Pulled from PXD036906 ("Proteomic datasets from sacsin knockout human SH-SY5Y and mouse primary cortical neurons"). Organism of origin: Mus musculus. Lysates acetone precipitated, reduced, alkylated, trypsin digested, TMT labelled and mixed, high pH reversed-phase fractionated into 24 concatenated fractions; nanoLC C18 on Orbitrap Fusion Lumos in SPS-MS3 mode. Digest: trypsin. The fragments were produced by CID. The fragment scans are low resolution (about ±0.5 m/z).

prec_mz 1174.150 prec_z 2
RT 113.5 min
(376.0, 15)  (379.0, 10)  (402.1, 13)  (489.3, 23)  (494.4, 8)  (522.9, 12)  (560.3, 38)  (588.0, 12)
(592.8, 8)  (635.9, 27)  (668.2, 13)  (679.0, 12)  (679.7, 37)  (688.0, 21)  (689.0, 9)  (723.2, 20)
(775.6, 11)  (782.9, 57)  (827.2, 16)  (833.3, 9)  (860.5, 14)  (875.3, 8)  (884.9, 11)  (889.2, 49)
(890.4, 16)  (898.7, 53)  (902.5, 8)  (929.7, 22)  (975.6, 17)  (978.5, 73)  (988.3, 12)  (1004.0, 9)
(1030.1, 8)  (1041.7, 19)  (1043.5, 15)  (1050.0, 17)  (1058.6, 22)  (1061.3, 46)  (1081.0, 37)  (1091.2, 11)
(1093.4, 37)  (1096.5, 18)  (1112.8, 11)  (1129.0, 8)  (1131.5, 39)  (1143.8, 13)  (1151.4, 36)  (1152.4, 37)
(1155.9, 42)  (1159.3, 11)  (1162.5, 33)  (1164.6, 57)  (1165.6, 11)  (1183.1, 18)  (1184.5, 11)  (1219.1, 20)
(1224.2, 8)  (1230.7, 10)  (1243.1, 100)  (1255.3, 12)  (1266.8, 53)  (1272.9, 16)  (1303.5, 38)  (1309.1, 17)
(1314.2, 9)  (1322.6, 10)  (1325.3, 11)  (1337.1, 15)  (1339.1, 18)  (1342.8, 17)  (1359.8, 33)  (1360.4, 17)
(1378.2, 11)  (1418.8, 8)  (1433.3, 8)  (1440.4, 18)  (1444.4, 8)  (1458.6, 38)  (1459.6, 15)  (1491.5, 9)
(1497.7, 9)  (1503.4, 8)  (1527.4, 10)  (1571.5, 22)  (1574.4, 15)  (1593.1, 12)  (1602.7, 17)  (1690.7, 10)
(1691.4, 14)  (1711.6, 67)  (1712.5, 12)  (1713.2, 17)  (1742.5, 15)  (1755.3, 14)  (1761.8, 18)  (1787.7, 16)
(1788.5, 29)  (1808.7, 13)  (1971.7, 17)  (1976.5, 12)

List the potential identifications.
[+229.1629]-TAHSFEQVLTDITDAIK[+229.1629]
Probability: 0.99
Other contenders: none in contention

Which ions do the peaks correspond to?
b2	402.1
y2	489.3
y3	560.3
b6	902.5
b11	1458.6
b11 iso1	1459.6
b14	1787.7

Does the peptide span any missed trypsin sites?
Missed sites: 0.

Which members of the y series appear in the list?
y2 and y3.

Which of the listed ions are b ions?
b2, b6, b11 and b14.

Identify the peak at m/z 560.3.
Ion y3 is the peak at m/z 560.3: the last 3 residues (AIK), charge 1+.